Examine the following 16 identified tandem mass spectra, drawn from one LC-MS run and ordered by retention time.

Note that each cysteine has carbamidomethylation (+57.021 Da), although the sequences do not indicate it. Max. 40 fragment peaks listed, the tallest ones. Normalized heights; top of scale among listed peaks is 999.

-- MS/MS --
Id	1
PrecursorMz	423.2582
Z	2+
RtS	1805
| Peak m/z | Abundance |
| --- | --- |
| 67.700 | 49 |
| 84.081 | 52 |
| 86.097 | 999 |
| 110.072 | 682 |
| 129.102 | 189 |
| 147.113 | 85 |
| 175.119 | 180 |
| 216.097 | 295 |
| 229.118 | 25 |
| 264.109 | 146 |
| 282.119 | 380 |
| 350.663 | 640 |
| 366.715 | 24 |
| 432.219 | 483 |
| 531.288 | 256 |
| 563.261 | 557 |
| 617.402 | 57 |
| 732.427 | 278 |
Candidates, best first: {"IDKTLQK": "fairly confident"}
PTMs: none | Calculated mass: 844.5018 Da | Mass error: +0.0 ppm | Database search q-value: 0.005 | Protein's organism: Pseudomonas putida
Assigned peaks:
imm. L/I 86.097
y6 732.427
y1-18 129.102
y1 147.113
y5 617.402
imm. K-17 84.081
b2 229.118
y6^2 366.715

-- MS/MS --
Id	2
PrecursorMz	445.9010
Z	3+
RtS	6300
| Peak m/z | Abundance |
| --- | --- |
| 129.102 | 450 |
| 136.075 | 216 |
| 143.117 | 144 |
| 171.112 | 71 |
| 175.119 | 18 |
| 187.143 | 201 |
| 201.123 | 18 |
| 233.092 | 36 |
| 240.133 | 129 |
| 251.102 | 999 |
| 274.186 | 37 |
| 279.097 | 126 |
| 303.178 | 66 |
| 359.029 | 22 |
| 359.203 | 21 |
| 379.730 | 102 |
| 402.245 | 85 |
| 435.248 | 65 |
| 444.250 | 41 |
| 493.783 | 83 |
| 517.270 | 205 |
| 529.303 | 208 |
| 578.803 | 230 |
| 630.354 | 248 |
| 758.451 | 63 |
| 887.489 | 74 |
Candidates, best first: {"DYAVEKLDVAGR": "confident"}
PTMs: none | Calculated mass: 1334.6830 Da | Mass error: -1.4 ppm | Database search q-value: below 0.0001 | Protein's organism: Pseudomonas putida
Assigned peaks:
a2 251.102
y6 630.354
imm. Y 136.075
y10^2 529.303
y5 517.270
internal AV-28 143.117
b2 279.097
y7^2 379.730
y4 402.245
y9^2 493.783
y8 887.489
internal AV 171.112
y3 303.178
y8-18^2 435.248
y7 758.451
y8^2 444.250
y1 175.119

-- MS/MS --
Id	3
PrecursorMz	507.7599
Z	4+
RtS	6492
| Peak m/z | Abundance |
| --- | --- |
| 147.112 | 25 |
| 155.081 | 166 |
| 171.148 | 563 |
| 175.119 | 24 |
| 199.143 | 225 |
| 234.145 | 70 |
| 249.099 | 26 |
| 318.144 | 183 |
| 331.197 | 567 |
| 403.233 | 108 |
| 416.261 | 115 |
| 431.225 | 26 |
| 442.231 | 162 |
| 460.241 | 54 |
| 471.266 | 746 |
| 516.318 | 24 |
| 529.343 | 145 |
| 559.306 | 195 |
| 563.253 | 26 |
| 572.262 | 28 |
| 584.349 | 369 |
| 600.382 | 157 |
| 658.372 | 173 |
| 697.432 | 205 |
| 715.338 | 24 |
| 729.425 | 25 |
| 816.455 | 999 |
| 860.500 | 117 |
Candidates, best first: {"QHQFDKVEMVQVVEPSK": "confident"}
PTMs: none | Calculated mass: 2027.0146 Da | Mass error: -2.0 ppm | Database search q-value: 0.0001 | Protein's organism: Pseudomonas putida
Assigned peaks:
y3 331.197
y5 559.306
y6 658.372
b7^2 442.231
y2 234.145
y4 460.241
b9^2 572.262
b2-17 249.099
b9-18^2 563.253
y1 147.112

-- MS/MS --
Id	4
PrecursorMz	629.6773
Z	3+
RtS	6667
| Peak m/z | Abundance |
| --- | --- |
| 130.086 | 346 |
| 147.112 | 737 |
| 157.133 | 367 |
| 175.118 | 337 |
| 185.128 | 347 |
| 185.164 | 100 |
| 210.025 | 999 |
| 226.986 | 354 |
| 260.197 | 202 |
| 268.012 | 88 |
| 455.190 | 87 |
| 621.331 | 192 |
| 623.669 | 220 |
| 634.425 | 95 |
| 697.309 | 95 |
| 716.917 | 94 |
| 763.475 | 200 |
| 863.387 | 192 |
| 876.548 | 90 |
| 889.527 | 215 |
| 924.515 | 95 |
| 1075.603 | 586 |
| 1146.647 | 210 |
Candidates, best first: {"DTTHLEGKELEFKVIK": "fairly confident"}
PTMs: none | Calculated mass: 1886.0149 Da | Mass error: -2.6 ppm | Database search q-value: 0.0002 | Protein's organism: Pseudomonas putida
Assigned peaks:
y1 147.112
y1-17 130.086
p-18^3 623.669
y2 260.197
y6 763.475
b6 697.309
y5 634.425
y12^2 716.917
y7 876.548
b4 455.190

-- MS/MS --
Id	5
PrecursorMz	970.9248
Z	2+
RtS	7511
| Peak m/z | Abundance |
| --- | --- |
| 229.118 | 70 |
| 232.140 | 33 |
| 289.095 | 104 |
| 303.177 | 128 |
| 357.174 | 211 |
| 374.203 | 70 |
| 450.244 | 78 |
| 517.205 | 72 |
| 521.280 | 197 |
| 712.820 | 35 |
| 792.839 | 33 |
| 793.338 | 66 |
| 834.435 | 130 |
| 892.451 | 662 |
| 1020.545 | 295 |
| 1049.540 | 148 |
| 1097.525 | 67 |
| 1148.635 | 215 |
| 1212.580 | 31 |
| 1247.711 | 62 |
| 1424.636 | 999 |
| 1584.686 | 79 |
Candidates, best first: {"VEQCPDDQGYEVAFAGR": "confident"}
PTMs: only the fixed ones | Calculated mass: 1939.8370 Da | Mass error: -1.0 ppm | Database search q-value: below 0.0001 | Protein's organism: Pseudomonas putida
Assigned peaks:
y13 1424.636
b3 357.174
y5 521.280
y3 303.177
internal QC 289.095
y14 1584.686
y4 450.244
b4 517.205
b2 229.118
y10 1097.525
y13^2 712.820
y2 232.140
y14^2 792.839
y11 1212.580

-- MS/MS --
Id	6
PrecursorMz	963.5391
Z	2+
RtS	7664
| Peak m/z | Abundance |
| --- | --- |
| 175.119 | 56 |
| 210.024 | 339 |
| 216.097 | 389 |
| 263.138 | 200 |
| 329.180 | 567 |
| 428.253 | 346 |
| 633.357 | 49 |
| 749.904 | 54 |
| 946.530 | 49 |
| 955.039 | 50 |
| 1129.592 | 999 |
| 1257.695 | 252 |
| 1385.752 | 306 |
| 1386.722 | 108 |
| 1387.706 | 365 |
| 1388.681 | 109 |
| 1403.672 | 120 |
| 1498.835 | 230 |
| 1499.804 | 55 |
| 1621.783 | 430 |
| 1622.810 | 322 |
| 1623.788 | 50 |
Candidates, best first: {"SQIVLQKGDVNAAATALAR": "fairly confident"}
PTMs: none | Calculated mass: 1925.0694 Da | Mass error: -3.0 ppm | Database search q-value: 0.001 | Protein's organism: Pseudomonas putida
Assigned peaks:
y12 1129.592
b3 329.180
b2 216.097
b4 428.253
y14 1385.752
y13 1257.695
y15 1498.835
y1 175.119
p-17^2 955.039

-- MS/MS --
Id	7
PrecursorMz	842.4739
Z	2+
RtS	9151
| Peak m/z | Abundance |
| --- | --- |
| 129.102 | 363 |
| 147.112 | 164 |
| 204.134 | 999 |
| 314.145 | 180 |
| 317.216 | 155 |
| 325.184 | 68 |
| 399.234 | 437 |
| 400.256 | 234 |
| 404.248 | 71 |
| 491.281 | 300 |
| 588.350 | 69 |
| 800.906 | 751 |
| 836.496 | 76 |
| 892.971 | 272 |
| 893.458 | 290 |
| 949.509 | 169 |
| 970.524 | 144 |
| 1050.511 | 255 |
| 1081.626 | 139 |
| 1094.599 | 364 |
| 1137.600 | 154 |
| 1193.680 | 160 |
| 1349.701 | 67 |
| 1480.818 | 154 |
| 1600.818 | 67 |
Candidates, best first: {"TRYIFVTGGVVSSLGK": "fairly confident"}
PTMs: none | Calculated mass: 1682.9356 Da | Mass error: -1.4 ppm | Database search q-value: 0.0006 | Protein's organism: Pseudomonas putida
Assigned peaks:
y2 204.134
b10 1094.599
y1-18 129.102
y5 491.281
y1 147.112
b11 1193.680
y3 317.216
b14 1480.818
y4 404.248
b13-18 1349.701

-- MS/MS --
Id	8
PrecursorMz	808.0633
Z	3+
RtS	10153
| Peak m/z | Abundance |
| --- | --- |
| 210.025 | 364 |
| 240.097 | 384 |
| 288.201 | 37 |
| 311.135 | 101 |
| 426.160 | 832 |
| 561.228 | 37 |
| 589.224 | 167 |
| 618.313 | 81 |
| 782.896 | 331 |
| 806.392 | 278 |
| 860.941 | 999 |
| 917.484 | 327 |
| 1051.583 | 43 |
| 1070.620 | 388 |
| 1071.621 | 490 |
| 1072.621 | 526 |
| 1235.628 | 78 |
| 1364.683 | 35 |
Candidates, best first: {"[Gln->pyro-Glu]-QQADYIGVTVEGPFKPHAYRY": "fairly confident"}
PTMs: cyclisation to pyroglutamate on the N-terminus | Calculated mass: 2421.1753 Da | Mass error: -3.0 ppm | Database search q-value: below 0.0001 | Protein's organism: Pseudomonas putida
Assigned peaks:
y15^2 860.941
b4 426.160
b2 240.097
y13^2 782.896
y16^2 917.484
y6 806.392
b5 589.224
b3 311.135
y10^2 618.313
y10 1235.628
a5 561.228

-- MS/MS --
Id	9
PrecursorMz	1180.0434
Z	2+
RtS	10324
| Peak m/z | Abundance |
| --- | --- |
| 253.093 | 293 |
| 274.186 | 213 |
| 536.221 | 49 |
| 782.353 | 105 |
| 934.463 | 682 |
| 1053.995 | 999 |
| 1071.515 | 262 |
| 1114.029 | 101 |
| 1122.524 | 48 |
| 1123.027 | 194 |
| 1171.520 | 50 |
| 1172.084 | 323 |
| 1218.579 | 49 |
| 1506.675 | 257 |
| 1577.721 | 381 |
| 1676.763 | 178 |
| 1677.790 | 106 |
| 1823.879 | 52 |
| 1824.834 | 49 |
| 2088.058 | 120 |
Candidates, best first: {"DHPWFVACQFHPEFTSTPR": "fairly confident"}
PTMs: only the fixed ones | Calculated mass: 2358.0640 Da | Mass error: +3.5 ppm | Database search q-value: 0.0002 | Protein's organism: Pseudomonas putida
Assigned peaks:
y17^2 1053.995
y8 934.463
y13 1577.721
b2 253.093
y9 1071.515
y12 1506.675
y14 1676.763
b6 782.353
y18-17^2 1114.029
y15 1823.879
p-17^2 1171.520
y10 1218.579
b4 536.221
y18^2 1122.524

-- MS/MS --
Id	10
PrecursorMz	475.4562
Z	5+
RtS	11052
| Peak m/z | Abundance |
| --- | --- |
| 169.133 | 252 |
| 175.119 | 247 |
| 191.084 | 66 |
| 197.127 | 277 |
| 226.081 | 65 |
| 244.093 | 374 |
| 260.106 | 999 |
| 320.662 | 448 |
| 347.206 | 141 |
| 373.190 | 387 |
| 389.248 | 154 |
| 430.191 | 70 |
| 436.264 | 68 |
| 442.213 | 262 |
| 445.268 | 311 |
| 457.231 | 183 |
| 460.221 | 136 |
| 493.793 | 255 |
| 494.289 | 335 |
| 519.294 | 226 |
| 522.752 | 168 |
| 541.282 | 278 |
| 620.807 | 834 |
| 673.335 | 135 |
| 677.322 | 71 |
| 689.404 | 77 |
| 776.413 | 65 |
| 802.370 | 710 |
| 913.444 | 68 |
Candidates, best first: {"KAFFPGKLPFPVMHVDTQWK": "fairly confident"}
PTMs: none | Calculated mass: 2372.2504 Da | Mass error: -2.4 ppm | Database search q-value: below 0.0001 | Protein's organism: Pseudomonas putida
Assigned peaks:
y10^2 620.807
b8^2 445.268
b9^2 493.793
y7^2 457.231
y8^2 522.752
b3 347.206
y5 677.322
y7 913.444
b8-18^2 436.264

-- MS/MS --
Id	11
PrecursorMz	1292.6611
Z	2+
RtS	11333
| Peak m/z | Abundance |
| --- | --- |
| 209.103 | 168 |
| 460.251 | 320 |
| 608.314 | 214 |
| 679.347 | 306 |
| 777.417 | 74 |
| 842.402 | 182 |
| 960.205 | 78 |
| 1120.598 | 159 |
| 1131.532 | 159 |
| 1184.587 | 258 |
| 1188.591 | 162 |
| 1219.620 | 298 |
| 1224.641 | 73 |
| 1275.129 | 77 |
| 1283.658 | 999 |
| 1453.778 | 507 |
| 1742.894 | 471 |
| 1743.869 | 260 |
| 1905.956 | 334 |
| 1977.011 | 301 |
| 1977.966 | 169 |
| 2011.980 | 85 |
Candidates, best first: {"HAQGTIAYTTSPVHTIEAFVNQAK": "fairly confident"}
PTMs: none | Calculated mass: 2583.3082 Da | Mass error: -0.2 ppm | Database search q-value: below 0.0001 | Protein's organism: Pseudomonas putida
Assigned peaks:
p-18^2 1283.658
y13 1453.778
y16 1742.894
y17 1905.956
y4 460.251
b7 679.347
y18 1977.011
b23^2 1219.620
b6 608.314
b8 842.402
b2 209.103
y22^2 1188.591
b11 1131.532
y10 1120.598
y7 777.417

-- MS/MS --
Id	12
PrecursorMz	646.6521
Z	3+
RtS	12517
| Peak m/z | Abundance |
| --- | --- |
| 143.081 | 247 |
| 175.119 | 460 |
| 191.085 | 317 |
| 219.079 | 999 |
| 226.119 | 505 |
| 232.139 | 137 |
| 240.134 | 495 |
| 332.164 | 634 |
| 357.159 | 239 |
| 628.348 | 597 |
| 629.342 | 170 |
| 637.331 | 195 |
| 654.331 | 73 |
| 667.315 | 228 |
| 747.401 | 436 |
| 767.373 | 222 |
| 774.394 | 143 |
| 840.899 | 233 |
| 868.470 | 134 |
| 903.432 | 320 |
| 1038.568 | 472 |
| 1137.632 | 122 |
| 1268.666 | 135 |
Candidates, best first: {"EKFSLAEMVEHFDLSR": "fairly confident"}
PTMs: none | Calculated mass: 1936.9353 Da | Mass error: -0.4 ppm | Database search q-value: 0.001 | Protein's organism: Pseudomonas putida
Assigned peaks:
b2-18 240.134
y1 175.119
y7 903.432
y14^2 840.899
y11^2 667.315
y13^2 767.373
y5 637.331
y6 774.394

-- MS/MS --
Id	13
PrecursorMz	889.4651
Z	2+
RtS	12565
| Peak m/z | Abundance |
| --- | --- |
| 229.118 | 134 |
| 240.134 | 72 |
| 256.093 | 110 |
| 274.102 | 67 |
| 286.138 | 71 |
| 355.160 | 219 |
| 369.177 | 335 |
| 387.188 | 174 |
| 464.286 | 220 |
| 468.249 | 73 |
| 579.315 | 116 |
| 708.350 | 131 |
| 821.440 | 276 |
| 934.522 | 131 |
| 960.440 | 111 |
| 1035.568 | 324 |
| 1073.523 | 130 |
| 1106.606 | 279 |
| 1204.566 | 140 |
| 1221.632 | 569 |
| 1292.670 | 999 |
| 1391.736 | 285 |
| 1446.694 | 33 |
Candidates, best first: {"LDGTVADATLLEDGFLK": "confident"}
PTMs: none | Calculated mass: 1776.9145 Da | Mass error: +0.6 ppm | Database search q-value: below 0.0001 | Protein's organism: Pseudomonas putida
Assigned peaks:
y12 1292.670
y11 1221.632
b4-18 369.177
y9 1035.568
y13 1391.736
y10 1106.606
y7 821.440
y4 464.286
b4 387.188
b2 229.118
y8 934.522
y6 708.350
y5 579.315
internal DGT-18 256.093
b5-18 468.249
b3 286.138
internal DGT 274.102

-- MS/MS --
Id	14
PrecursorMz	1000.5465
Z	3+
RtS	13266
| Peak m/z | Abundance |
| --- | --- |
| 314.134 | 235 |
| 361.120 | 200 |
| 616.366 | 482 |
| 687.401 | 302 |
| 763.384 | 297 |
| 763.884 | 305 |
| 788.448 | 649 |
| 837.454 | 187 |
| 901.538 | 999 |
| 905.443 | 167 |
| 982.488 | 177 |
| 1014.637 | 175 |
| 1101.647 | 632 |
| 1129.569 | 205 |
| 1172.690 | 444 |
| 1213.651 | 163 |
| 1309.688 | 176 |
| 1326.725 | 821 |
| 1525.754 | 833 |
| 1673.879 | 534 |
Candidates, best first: {"VTLQLDKSVDNLPTDSTASILTAGLLGEK": "fairly confident"}
PTMs: none | Calculated mass: 2998.6074 Da | Mass error: +3.4 ppm | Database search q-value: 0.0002 | Protein's organism: Pseudomonas putida
Assigned peaks:
y9 901.538
b12 1326.725
y8 788.448
y11 1101.647
y17 1673.879
y6 616.366
y12 1172.690
y7 687.401
internal PTD 314.134
y17^2 837.454
b12-17 1309.688
y10 1014.637
b11 1213.651

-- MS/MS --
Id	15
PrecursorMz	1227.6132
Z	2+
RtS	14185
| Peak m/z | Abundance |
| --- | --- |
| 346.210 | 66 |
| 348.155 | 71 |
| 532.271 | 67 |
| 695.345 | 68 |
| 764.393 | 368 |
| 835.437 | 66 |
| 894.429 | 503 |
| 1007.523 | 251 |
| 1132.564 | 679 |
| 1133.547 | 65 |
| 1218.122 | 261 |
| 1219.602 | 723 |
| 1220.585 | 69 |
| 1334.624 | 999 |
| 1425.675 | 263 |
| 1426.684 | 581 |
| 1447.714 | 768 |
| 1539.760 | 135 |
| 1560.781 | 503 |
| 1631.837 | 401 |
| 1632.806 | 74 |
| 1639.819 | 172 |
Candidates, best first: {"ALFEAYQALIDSPEAAGFDVAQK": "confident"}
PTMs: none | Calculated mass: 2453.2115 Da | Mass error: +0.2 ppm | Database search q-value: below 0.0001 | Protein's organism: Pseudomonas putida
Assigned peaks:
y13 1334.624
y14 1447.714
y12 1219.602
y11 1132.564
y15 1560.781
b8 894.429
y16 1631.837
y7 764.393
b9 1007.523
internal FEA 348.155
b6 695.345
b5 532.271
y8 835.437
y3 346.210

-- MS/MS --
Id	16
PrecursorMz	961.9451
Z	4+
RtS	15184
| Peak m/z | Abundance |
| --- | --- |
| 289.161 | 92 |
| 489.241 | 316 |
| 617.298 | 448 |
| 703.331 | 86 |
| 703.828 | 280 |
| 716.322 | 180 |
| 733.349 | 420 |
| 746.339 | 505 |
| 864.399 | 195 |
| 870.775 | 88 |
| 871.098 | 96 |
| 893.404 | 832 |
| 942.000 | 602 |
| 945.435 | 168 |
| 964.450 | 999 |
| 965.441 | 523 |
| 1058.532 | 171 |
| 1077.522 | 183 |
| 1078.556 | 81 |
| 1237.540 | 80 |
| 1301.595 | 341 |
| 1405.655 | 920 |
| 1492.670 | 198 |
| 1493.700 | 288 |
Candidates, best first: {"[Gln->pyro-Glu]-QIAEQYPHLANGIEVTDDVFESPACIAFEQAENR": "fairly confident"}
PTMs: cyclisation to pyroglutamate on the N-terminus | Calculated mass: 3843.7686 Da | Mass error: -4.5 ppm | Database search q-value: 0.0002
Assigned peaks:
y8 964.450
y12 1405.655
y7 893.404
y6 746.339
y5 617.298
y4 489.241
y13 1492.670
y9 1077.522
b6 716.322
y2 289.161
y12^2 703.331
y10 1237.540

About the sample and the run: The biological material was derived from Pseudomonas putida KT2440. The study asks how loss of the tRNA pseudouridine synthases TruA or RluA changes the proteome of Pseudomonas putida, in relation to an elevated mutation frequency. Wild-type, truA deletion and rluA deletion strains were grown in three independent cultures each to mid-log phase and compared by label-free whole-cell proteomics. Recorded for this sample: strain: PaW85 (KT2440 isogenic); material: whole cells; genotype: rluA deletion; medium: M9 glucose + casamino acids; time: mid-log phase. The protease here was trypsin. Source instrument: LTQ Orbitrap XL.